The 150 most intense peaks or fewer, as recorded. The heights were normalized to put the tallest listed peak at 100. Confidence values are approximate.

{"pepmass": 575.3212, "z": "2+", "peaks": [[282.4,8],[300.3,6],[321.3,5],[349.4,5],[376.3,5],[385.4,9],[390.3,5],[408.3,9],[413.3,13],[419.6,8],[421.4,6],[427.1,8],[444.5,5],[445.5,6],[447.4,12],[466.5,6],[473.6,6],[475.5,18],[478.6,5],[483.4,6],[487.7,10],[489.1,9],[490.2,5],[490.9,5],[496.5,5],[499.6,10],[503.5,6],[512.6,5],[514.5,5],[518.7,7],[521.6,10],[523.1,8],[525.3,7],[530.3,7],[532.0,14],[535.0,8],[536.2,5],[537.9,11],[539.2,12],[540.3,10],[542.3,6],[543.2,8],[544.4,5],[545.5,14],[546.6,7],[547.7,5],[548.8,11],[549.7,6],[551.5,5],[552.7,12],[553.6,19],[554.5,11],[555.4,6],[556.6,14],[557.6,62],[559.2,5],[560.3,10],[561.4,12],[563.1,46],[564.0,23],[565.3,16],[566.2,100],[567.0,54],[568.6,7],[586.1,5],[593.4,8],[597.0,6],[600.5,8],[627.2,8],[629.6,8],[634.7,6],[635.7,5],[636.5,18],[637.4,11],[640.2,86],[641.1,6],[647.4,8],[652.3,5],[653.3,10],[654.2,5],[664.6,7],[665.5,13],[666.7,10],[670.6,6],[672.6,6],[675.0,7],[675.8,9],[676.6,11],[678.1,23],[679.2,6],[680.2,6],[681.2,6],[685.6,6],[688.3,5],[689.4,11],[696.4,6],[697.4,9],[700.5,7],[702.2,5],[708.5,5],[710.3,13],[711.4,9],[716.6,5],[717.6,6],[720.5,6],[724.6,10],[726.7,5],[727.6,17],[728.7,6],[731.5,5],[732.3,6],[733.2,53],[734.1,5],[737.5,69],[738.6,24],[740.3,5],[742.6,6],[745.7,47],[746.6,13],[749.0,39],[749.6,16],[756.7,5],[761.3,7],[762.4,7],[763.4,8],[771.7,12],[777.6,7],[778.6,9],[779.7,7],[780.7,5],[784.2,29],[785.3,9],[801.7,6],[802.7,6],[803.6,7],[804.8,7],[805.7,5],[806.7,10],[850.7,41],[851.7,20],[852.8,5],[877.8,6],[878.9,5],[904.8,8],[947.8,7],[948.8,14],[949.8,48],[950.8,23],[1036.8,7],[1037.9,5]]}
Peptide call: LSVLTDISSSK, very strong
Theoretical neutral mass: 1148.6289 Da | Precursor mass error: -0.9 ppm | Backbone bonds with an ion: 8 of 10 | Stretches of unproven order: S9-K11
Assignments:
mz,ion
321.3,y3
408.3,y4
521.6,y5
636.5,y6
737.5,y7
850.7,y8
949.8,y9
475.5,y9 2+
1036.8,y10
300.3,b3
413.3,b4
514.5,b5
629.6,b6
742.6,b7
282.4,b3-H2O
496.5,b5-H2O
724.6,b7-H2O
385.4,a4
566.2,p-H2O 2+
738.6,y7 isotope
851.7,y8 isotope
950.8,y9 isotope
1037.9,y10 isotope

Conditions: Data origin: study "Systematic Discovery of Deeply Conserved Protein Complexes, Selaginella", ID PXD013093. In terms of species, the sample is from Selaginella moellendorffii. Conditions of this sample: run type: fraction series; material: green tissue; extract: native protein extract, size exclusion chromatography; fraction: SEC fraction 23. Digestion: trypsin. The mass spectrometer used for acquisition was Orbitrap Fusion Lumos. MS2 resolution: low (0.5 m/z tolerance).